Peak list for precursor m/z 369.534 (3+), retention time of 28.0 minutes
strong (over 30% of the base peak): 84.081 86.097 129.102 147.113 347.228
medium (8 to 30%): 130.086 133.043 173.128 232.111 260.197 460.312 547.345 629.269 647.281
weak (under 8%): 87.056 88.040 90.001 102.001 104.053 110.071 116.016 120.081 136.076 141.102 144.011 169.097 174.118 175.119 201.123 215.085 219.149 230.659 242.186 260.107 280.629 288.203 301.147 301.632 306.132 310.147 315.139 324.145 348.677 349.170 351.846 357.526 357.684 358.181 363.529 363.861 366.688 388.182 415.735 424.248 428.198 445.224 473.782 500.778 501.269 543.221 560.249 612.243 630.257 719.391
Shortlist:
1. C(+57.02)VKGDSLSLK 0.99
Modified residues: carbamidomethylation on C1 | Molecular formula: C46H83N13O16S | Calculated monoisotopic mass: 1105.5801 Da | Share of listed intensity explained: 84% | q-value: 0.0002
Explained peaks: 147.113 is y1, 260.197 is y2, 347.228 is y3, 174.118 is y3^2+, 460.312 is y4, 230.659 is y4^2+, 547.345 is y5, 719.391 is y7, 424.248 is y8^2+, 473.782 is y9^2+, 260.107 is b2, 445.224 is b4, 560.249 is b5, 280.629 is b5^2+, 647.281 is b6, 324.145 is b6^2+, 129.102 is y1-H2O, 130.086 is y1-NH3, 242.186 is y2-H2O, 415.735 is y8-NH3^2+, 428.198 is b4-NH3, 543.221 is b5-NH3, 629.269 is b6-H2O, 630.257 is b6-NH3, 315.139 is b6-H2O^2+, 133.043 is a1, 232.111 is a2, 363.529 is p-H2O^3+, 363.861 is p-NH3^3+, 173.128 is int. SL-CO, 201.123 is int. SL, 388.182 is int. KGDS, 84.081 is immonium K-NH3, 86.097 is immonium L/I, 88.040 is immonium D

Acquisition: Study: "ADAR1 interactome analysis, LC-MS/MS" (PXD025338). This one is from Homo sapiens. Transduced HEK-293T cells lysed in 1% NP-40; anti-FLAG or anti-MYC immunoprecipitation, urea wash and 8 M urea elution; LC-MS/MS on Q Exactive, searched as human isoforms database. Sample conditions: strain: HEK-293T; material: cells. The peptides come from proteins digested with trypsin. The instrument was Q Exactive, and the fragmentation method was HCD.